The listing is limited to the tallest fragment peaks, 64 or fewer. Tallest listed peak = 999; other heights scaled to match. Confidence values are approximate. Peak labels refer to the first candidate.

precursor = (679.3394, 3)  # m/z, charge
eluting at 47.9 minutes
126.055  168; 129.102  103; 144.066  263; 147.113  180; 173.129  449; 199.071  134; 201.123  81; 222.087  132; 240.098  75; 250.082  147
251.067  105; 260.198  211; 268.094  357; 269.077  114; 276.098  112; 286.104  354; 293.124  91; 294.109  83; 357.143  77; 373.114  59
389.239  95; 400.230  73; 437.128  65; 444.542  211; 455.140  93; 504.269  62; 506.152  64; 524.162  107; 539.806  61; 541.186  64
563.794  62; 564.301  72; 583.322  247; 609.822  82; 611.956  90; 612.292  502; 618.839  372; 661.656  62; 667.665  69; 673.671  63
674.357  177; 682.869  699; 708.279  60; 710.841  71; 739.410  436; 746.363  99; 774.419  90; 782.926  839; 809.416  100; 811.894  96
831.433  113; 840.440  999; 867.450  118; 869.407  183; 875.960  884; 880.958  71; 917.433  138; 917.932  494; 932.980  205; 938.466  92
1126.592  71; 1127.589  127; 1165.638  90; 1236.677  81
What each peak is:
- y1, 147.11
- y2, 260.20
- y3, 389.24
- y4, 504.27
- y7, 809.42
- y9 2+, 539.81
- y10, 1165.64
- y10 2+, 583.32
- y11, 1236.68
- y11 2+, 618.84
- y12 2+, 682.87
- y13 2+, 739.41
- y14 2+, 782.93
- y15 2+, 840.44
- y16 2+, 875.96
- y17 2+, 932.98
- b2, 286.10
- b3, 357.14
- y1-H2O, 129.10
- y12-NH3 2+, 674.36
- y14-NH3 2+, 774.42
- y15-H2O 2+, 831.43
- y16-NH3 2+, 867.45
- b2-H2O, 268.09
- b2-NH3, 269.08
- b4-NH3, 455.14
- b5-H2O, 541.19
- a1, 144.07
- parent-NH3 3+, 673.67
- int(SL-CO), 173.13
- int(SL), 201.12
Sequence: [Acetyl]-ENADSLQASLRPHADELK (0.99)
Modified residues: acetylation on the N-terminus
Theoretical neutral mass: 2034.9970 Da
Residues the ladder does not order: L10-R11, P12-A14

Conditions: Species sampled: Homo sapiens. Peptides were produced with trypsin as the protease. MS2 fragmentation method: HCD.